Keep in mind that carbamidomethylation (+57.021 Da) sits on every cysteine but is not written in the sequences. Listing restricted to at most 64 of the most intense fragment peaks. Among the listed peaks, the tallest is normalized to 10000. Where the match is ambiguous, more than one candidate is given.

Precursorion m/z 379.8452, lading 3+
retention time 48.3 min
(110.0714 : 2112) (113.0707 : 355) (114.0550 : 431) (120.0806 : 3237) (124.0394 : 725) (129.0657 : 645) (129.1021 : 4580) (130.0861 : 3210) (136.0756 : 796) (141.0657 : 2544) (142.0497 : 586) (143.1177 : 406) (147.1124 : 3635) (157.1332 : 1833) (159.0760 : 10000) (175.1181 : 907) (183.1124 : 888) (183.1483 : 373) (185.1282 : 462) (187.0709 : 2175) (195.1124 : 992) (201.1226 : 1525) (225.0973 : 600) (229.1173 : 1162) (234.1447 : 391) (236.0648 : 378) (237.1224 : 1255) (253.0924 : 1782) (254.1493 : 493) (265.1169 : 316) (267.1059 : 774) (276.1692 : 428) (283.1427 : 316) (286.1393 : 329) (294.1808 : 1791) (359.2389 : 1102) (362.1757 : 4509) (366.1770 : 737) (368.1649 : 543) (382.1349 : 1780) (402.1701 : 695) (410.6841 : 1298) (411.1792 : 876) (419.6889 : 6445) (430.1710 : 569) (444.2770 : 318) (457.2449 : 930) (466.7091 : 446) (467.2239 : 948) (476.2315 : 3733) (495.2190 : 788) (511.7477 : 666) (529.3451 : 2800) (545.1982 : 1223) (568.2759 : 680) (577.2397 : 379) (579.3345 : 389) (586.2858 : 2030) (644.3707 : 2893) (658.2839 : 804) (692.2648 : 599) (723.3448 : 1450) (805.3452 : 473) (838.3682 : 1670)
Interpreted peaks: 147.11 [y1] | 294.18 [y2] | 457.24 [y3] | 586.29 [y4] | 723.34 [y5] | 362.18 [y5 2+] | 838.37 [y6] | 419.69 [y6 2+] | 476.23 [y7 2+] | 511.75 [y8 2+] | 187.07 [b2] | 129.10 [y1-H2O] | 130.09 [y1-NH3] | 276.17 [y2-H2O] | 568.28 [y4-H2O] | 410.68 [y6-H2O 2+] | 411.18 [y6-NH3 2+] | 467.22 [y7-H2O 2+] | 159.08 [a2] | 157.13 [int(AL-CO)] | 185.13 [int(AL)] | 201.12 [int(LD-CO)] | 225.10 [int(DH-CO)] | 229.12 [int(LD)] | 253.09 [int(DH)] | 267.11 [int(HE)] | 366.18 [int(LDH)] | 382.13 [int(DHE)] | 430.17 [int(HEY)] | 495.22 [int(LDHE)] | 545.20 [int(DHEY)] | 577.24 [int(HEYF)] | 110.07 [immonium H] | 120.08 [immonium F] | 136.08 [immonium Y]
Best candidate: DALDHEYFK - 99%
Mods: none; Calculated monoisotopic mass: 1136.5138 Da; Share of listed intensity explained: 75%; Bond coverage: 8 of 8; Source protein: cyclin-dependent kinase (AXG93_1027s1100, A0A176W1S0); Measured neutral mass: 1136.514 Da; Order not shown by the fragments: none

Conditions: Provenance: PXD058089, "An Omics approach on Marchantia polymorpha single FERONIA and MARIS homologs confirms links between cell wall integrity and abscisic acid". This one is from Marchantia polymorpha. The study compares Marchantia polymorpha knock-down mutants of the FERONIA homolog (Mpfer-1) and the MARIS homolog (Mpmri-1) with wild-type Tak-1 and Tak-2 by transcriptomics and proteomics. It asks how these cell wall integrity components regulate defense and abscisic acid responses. Recorded for this sample: run type: fraction series; material: thallus with rhizoids; pooled conditions: Tak-1, Tak-2, Mpfer-1, Mpmri-1; extract: strong cation exchange fractionation; fraction: SCX fraction 7. The digest was prepared with trypsin. Instrument used: Q Exactive Plus. Fragmentation used: HCD.